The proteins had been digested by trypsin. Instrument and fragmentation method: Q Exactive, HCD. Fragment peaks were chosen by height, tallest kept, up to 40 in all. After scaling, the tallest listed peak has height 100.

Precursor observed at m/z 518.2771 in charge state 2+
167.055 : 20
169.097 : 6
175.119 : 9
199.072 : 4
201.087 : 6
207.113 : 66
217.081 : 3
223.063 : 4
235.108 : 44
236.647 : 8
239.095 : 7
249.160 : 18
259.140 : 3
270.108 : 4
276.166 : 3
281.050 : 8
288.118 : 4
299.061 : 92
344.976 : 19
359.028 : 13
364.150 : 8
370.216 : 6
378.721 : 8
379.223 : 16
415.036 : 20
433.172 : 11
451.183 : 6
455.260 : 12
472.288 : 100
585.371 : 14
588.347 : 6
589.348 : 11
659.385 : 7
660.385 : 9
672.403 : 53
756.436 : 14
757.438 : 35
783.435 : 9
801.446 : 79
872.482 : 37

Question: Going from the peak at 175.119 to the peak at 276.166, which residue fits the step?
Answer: Gap 101.047: threonine (T), residue mass 101.048.

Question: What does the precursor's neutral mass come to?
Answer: Applying (m/z − 1.00728) × 2 yields 1034.540 Da.

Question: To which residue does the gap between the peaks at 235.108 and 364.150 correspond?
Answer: Peak-to-peak difference 129.042; matches glutamate (E), residue mass 129.043.

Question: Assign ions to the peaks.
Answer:
y1 175.119
y2 276.166
y4 472.288
y4²⁺ 236.647
y5 585.371
y6 672.403
y7 801.446
y8 872.482
b2 235.108
b3 364.150
b4 451.183
y2-NH3 259.140
y4-NH3 455.260
y7-H2O 783.435
b4-H2O 433.172
a2 207.113
int(ES-H2O) 199.072
int(AE) 201.087
int(ES) 217.081
int(AES-H2O) 270.108
int(AES) 288.118

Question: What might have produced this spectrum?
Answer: YAESIPVTR [99%]

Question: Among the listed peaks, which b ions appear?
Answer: b2, b3 and b4.

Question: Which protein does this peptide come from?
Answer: Uncharacterized protein aq_616 (aq_616, O66868), residues 152 to 160.